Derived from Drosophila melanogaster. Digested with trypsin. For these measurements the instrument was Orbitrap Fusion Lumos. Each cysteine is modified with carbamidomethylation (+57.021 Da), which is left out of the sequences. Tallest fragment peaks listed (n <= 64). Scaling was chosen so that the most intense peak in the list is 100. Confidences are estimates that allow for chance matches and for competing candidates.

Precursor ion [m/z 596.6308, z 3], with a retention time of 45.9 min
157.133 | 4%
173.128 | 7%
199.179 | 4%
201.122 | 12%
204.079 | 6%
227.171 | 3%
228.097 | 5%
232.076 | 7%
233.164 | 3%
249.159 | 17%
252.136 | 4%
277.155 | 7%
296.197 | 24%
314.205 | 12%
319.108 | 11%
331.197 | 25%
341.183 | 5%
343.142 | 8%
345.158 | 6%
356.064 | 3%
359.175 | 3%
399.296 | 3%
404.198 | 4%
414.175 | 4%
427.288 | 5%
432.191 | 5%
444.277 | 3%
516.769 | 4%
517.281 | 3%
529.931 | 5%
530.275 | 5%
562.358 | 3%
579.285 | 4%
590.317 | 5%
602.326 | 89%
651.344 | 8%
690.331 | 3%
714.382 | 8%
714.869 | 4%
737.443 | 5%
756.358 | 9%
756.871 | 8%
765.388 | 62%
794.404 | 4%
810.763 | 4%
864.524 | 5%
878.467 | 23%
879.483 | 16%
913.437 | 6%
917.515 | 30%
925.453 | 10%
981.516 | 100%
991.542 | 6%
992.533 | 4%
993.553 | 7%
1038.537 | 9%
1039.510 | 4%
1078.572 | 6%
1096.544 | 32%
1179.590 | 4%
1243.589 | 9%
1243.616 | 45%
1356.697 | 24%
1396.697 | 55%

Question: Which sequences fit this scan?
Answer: LSCAIFDPM[+15.9949]GHVLPSK (0.99)

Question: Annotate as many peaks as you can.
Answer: 173.128: a(2) | 201.122: b(2) | 319.108: int SCA | 331.197: y(3) | 343.142: b(3)-18 | 345.158: int CAI | 404.198: a(4) | 414.175: b(4)-18 | 432.191: b(4) | 444.277: y(4) | 714.382: y(13)(2+) | 917.515: y(9)-64 | 981.516: y(9) | 1096.544: y(10) | 1243.616: y(11) | 1356.697: y(12)

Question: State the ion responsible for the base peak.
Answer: m/z 981.516 is y(9): the last 9 residues (PMGHVLPSK), charge 1+.

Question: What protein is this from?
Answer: Filamin-A (cher, Q9VEN1), residues 872 to 887.

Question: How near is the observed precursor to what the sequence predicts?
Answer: That is an error of -2.3 ppm, since the calculated m/z is 596.6321.